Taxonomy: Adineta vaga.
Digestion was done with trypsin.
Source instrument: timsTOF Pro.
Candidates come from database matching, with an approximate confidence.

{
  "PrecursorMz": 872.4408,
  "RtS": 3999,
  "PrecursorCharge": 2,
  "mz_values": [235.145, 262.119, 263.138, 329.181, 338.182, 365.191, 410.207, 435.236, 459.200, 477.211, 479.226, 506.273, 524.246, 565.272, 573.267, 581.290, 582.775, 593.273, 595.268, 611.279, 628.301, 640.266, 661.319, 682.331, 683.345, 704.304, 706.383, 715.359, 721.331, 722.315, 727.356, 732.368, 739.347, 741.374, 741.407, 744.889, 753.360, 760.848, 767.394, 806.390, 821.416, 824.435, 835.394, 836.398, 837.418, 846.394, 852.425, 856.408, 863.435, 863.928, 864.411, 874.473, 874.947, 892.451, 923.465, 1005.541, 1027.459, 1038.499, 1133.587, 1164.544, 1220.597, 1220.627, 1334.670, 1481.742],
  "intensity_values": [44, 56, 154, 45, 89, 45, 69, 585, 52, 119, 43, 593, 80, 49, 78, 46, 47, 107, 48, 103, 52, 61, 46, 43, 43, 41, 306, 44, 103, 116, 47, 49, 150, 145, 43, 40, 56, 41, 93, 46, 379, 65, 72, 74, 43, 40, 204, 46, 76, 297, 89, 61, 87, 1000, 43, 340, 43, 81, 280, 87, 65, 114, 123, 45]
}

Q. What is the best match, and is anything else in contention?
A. VYFNSQIADSIAPYR
Confidence in the match: confident

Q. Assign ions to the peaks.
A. 338.18: y2, 435.24: y3, 506.27: y4, 706.38: y6, 821.42: y7, 892.45: y8, 1005.54: y9, 1133.59: y10, 1220.63: y11, 1334.67: y12, 1481.74: y13, 741.37: y13++, 263.14: b2, 410.21: b3, 524.25: b4, 611.28: b5, 739.35: b6, 852.43: b7, 923.47: b8, 1038.50: b9, 732.37: y13-H2O++, 593.27: b5-H2O, 721.33: b6-H2O, 722.32: b6-NH3, 835.39: b7-NH3, 1220.60: b11-H2O, 235.15: a2, 824.44: a7, 863.44: prec-H2O++, 863.93: prec-NH3++, 262.12: internal FN, 329.18: internal SQI, 477.21: internal FNSQ, 836.40: b7-NH3 13C

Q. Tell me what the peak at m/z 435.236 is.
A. Ion: y3. m/z: 435.236. Corresponds to the last 3 residues (PYR), charge 1+.

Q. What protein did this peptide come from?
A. DNA-directed RNA polymerase subunit (JYZ213_LOCUS14774, A0A819DX15, Adineta steineri), residues 2 to 16; number of other genes with the same peptide: 3.

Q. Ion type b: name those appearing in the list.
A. b2, b3, b4, b5, b6, b7, b8 and b9.

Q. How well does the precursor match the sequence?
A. The m/z calculates to 872.4387, so the error is +2.4 ppm.